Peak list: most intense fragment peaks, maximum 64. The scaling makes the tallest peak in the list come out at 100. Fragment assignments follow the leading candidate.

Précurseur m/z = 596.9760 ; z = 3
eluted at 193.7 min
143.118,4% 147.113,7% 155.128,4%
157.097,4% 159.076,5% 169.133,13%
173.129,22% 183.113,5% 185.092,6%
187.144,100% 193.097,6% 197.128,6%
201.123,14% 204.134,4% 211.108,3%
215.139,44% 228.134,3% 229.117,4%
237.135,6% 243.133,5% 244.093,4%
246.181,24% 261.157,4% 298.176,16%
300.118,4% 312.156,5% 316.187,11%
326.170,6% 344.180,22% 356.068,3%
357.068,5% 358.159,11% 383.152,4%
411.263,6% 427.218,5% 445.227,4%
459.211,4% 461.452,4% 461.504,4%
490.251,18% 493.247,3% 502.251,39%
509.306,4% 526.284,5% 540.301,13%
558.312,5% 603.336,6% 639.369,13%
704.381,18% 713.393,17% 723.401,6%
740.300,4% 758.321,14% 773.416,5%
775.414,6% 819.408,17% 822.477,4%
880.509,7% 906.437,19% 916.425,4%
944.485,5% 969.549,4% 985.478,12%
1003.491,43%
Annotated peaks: {"147.11": "y_1 +K", "246.18": "y_2 +V", "490.25": "y_4 +EN(+0.98)", "603.34": "y_5 +I", "704.38": "y_6 +T", "819.41": "y_7 +D", "906.44": "y_8 +S", "1003.49": "y_9 +P", "502.25": "y_9 2+", "215.14": "b_2 +TI", "316.19": "b_3 +T", "558.31": "b_5 +LE", "344.18": "y_3-NH3", "985.48": "y_9-H2O", "493.25": "y_9-H2O 2+", "197.13": "b_2-H2O", "298.18": "b_3-H2O", "411.26": "b_4-H2O", "540.30": "b_5-H2O", "639.37": "b_6-H2O", "187.14": "a_2", "157.10": "int. PS-CO", "185.09": "int. PS", "201.12": "int. EV-CO", "211.11": "int. EV-H2O", "229.12": "int. EV", "243.13": "int. LE", "300.12": "int. PSD", "326.17": "int. VEP", "358.16": "int. EVE", "459.21": "int. DTIE"}
Possible identities:
1. TITLEVEPSDTIEN(+0.98)VK	confident
PTMs: deamidation on N14; Elemental formula: C77H129N17O31; Bond coverage: 11 of 15; Observed mass: 1787.906 Da; Order not fixed by the main ion series: T1-I2, L4-E5, V6-E7, E13-N14

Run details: The sample was taken from Homo sapiens. Sample conditions: strain: U2OS; material: whole cell lysate; method: SILAC (light vs heavy arginine), Q Exactive Top10 DDA. The digest was prepared with trypsin. The experiment used HCD for fragmentation.